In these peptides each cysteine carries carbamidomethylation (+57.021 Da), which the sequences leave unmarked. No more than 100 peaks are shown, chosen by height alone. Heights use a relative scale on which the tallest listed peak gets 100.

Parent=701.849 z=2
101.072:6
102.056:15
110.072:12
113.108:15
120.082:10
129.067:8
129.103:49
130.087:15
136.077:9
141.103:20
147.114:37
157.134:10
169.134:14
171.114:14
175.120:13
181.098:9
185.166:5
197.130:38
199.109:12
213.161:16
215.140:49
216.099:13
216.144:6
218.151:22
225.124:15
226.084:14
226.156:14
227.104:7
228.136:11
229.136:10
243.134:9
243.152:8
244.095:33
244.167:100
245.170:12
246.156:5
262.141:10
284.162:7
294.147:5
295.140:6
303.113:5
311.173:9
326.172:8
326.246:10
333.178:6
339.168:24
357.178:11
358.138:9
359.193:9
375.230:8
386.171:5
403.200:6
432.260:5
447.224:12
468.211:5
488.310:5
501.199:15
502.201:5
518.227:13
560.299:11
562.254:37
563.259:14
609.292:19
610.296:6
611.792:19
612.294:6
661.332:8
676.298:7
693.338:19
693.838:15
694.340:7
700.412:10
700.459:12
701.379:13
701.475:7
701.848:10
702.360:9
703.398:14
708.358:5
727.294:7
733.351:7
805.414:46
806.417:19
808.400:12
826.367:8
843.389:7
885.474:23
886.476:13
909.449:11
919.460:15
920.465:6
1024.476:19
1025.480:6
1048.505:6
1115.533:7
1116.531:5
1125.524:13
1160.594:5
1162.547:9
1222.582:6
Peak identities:
102.06	Imm-E
175.12	y1
228.14	b2
339.17	b3-18
357.18	b3
432.26	y4
693.34	parent-17(2+)
693.84	parent-17(2+)+i
694.34	parent-17(2+)+2i
701.85	parent(2+)
733.35	y7
Hits: {"INEAELGEDGSIR": "90%"}
Mods: none
Formula: C57H95N17O24
Protein match: Mitochondrial 37S ribosomal protein MRP51 (CAALFM_C204790CA, A0A1D8PH91)
Protein positions: 305-317
Neutral mass: 1401.683 Da
Likely co-fragmented peptide: ELNENPVSYDPK [z=2] - y1 147.11, b2 243.13, y2 244.17, y3 359.19, y5 609.29, y6 708.36, y7 805.41, y8 919.46, y9 1048.51, y10 1162.55

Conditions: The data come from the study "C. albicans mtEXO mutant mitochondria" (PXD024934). Source species: Candida albicans. Sample conditions: material: isolated mitochondria; extract: FASP trypsin digest. The protein sample was treated with trypsin for digestion. How were the spectra acquired? On LTQ Orbitrap Elite, using HCD.